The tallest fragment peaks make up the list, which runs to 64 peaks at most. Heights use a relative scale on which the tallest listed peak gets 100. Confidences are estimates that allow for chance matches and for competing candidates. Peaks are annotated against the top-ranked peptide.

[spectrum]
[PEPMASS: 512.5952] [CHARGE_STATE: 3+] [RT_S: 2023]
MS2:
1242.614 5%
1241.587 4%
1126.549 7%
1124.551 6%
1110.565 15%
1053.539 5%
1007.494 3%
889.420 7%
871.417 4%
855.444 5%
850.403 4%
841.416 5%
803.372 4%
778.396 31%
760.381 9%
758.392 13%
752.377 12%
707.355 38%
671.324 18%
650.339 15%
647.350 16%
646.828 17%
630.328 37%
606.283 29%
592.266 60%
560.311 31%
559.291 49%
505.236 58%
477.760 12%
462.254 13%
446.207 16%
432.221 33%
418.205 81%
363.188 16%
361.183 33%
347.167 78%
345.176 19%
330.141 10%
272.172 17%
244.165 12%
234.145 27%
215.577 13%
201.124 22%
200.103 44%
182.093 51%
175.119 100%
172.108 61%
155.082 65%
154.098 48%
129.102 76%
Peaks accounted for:
234.145	y2 +SK
363.188	y3 +E
462.254	y4 +V
650.339	y6 +ST
707.355	y7 +G
778.396	y8 +A
446.207	b4
559.291	b5 +L
630.328	b6 +A
758.392	b7 +Q
129.102	y1-H2O
345.176	y3-H2O
760.381	y8-H2O
889.420	y9-NH3
Top candidate: KAMDLAQAGSTVESK [confident, 99%]
PTMs: none
Molecular formula: C63H110N18O24S
Theoretical neutral mass: 1534.7661 Da
Cleavages seen: 9 of 14
Precursor neutral mass: 1534.764 Da

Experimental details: The sample material stems from Mus musculus. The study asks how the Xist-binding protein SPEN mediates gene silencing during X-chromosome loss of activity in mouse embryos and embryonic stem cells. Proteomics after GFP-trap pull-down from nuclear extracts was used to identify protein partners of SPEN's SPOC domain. Sample conditions: material: nuclear extract; extract: GFP-trap immunoprecipitate. The protease used was trypsin. Tandem mass spectra were obtained on Q Exactive HF-X by means of HCD fragmentation.